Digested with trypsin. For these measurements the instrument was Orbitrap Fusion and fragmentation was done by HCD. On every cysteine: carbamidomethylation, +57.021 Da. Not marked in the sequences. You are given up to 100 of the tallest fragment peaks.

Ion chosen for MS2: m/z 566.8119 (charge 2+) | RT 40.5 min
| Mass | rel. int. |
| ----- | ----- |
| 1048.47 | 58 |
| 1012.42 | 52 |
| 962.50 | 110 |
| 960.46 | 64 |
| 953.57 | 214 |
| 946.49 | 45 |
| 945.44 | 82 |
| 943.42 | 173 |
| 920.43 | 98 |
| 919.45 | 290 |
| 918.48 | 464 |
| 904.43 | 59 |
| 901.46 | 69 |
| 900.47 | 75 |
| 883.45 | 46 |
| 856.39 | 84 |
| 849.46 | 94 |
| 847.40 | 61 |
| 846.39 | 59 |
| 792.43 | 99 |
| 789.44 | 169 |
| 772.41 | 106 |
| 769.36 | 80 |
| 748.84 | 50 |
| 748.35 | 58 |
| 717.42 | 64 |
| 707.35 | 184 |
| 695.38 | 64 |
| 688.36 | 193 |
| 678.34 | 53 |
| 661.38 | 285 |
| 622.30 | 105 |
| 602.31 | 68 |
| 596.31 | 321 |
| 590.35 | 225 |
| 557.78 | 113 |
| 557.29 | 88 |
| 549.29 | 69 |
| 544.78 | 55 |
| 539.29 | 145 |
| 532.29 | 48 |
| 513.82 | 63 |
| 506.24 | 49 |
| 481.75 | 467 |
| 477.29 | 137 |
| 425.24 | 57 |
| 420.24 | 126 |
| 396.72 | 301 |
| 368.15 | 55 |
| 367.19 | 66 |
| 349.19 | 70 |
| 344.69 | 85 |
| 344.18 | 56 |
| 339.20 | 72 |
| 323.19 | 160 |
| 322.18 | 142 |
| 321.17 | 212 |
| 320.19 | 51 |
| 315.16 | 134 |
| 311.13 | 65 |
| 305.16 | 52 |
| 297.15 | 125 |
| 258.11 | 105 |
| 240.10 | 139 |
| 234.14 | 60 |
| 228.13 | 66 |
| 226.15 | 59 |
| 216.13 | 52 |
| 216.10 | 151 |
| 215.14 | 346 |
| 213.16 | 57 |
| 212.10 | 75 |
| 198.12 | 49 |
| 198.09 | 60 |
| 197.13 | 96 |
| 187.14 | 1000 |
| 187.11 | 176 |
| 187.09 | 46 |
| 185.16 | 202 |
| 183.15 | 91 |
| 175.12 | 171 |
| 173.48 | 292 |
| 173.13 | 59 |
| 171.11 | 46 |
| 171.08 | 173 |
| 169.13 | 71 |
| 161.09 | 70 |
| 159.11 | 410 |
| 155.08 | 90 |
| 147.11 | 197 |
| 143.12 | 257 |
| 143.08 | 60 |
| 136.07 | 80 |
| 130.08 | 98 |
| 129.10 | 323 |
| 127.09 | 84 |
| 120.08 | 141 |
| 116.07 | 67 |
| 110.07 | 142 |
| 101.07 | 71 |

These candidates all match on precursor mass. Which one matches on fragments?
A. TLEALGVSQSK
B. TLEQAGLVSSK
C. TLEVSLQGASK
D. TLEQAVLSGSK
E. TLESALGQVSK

The answer is B. The b and y ions that match come to 6 for A, 10 for B, 6 for C, 8 for D and 6 for E.

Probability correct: 99%
Fragment annotation: 101.07 [imm Q] | 129.10 [y1-H2O] | 130.08 [y1-NH3] | 147.11 [y1] | 187.14 [a2] | 197.13 [b2-H2O] | 215.14 [b2] | 216.13 [y2-H2O] | 234.14 [y2] | 321.17 [y3] | 344.18 [b3] | 420.24 [y4] | 590.35 [y6] | 661.38 [y7] | 772.41 [y8-NH3] | 789.44 [y8] | 900.47 [y9-H2O] | 901.46 [y9-NH3] | 918.48 [y9]